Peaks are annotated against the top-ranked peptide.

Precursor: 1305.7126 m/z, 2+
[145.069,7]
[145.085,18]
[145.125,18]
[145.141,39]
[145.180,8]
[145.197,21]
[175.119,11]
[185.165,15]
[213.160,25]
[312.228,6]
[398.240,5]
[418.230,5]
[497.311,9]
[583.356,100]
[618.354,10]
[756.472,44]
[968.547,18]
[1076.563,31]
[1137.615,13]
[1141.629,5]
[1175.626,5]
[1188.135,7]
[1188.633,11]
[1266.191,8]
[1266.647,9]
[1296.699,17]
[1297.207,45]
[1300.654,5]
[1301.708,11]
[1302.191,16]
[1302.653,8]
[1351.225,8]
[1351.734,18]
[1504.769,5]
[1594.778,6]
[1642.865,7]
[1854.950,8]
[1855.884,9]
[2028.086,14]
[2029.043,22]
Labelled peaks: 175.119 y1 +R | 756.472 y7 | 968.547 y9 +PD | 583.356 b5 | 1141.629 b10 | 1642.865 b15 | 1854.950 b17 +PD | 1296.699 precursor-H2O 2+ | 1297.207 precursor-NH3 2+ | 185.165 internal-VL-CO | 213.160 internal-VL | 398.240 internal-VNAL
Matches:
1) VRVLDGIKMEAVMAEPDAVNALIR - tentative

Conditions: This sample is of Akkermansia muciniphila ATCC BAA-835 origin. Sample details: strain: MucT (ATCC BAA-835); material: cells; medium: basal medium; treatment: vehicle control; time: 12 h. The protease here was trypsin. The fragmentation method was HCD, and the measurements were made on Orbitrap Exploris 480.